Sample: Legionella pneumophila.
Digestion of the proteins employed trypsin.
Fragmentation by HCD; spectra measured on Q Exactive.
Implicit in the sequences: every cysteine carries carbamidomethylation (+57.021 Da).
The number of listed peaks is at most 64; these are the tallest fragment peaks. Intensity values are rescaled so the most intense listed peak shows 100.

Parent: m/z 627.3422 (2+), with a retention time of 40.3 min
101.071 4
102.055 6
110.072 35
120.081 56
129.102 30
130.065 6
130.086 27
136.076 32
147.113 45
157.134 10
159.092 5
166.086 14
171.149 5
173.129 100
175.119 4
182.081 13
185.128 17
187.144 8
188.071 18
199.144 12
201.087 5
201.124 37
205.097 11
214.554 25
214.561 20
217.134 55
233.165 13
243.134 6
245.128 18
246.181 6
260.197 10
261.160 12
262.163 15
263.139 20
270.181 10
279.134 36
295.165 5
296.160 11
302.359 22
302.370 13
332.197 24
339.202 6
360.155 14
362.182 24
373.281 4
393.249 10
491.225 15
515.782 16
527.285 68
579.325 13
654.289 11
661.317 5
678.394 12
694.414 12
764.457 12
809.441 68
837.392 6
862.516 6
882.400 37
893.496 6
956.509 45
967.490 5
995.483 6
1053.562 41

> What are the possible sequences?
1. SIPFDTTVFVK, probability 0.99

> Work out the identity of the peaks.
120.08 -> imm. F; 129.10 -> y1-18; 130.09 -> y1-17; 147.11 -> y1; 173.13 -> a2; 201.12 -> b2; 217.13 -> internal-PF-28; 245.13 -> internal-PF; 246.18 -> y2; 270.18 -> a3; 360.16 -> internal-PFD; 393.25 -> y3; 527.29 -> y9^2; 661.32 -> b6; 694.41 -> y6; 809.44 -> y7; 956.51 -> y8; 1053.56 -> y9

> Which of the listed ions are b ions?
b2 and b6.